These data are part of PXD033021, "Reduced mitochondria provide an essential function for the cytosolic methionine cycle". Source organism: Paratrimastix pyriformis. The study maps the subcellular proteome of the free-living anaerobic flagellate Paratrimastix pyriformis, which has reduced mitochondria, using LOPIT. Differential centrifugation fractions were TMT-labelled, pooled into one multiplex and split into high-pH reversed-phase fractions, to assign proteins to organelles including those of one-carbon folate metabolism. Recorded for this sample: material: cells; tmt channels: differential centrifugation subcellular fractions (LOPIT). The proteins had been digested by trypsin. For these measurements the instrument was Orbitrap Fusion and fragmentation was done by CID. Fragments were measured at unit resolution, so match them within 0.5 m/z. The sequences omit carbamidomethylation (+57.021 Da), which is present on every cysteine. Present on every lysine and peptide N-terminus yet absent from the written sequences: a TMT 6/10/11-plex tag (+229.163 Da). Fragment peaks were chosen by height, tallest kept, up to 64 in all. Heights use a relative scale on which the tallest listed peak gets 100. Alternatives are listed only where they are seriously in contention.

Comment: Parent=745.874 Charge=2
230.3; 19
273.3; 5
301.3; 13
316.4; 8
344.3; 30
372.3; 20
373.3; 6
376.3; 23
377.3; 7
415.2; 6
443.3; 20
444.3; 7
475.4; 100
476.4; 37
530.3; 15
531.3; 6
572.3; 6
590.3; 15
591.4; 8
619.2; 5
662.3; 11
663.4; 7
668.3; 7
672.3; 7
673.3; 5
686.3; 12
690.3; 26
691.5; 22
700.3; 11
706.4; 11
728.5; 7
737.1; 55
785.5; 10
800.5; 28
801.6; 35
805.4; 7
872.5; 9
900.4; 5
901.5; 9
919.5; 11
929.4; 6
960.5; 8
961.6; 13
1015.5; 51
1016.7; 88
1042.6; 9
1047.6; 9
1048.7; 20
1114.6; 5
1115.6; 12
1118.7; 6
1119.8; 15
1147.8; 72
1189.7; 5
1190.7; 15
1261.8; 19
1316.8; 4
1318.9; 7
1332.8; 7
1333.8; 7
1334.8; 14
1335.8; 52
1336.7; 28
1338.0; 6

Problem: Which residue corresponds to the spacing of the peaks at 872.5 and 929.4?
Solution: A gap of 56.9 fits glycine (G), residue mass 57.0.

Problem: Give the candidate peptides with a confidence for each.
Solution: {"NPMNVSGLCNR": "almost certain, 99%"}

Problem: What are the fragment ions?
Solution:
a1	316.4
b1	344.3
b3	572.3
y5	619.2
b4-H2O	668.3
b4	686.3
y6	706.4
parent-H2O²⁺	737.1
b5	785.5
y7	805.4
b6	872.5
y8-H2O or a7	901.5
y8	919.5
b7	929.4
b8	1042.6
y10	1147.8
b10	1316.8

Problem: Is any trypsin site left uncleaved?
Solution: Zero.

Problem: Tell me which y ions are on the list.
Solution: y5, y6, y7, y8 and y10.

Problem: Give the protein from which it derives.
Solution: Protein MAK16 homolog (PAPYR_2647, A0ABQ8URN0), residues 30 to 40.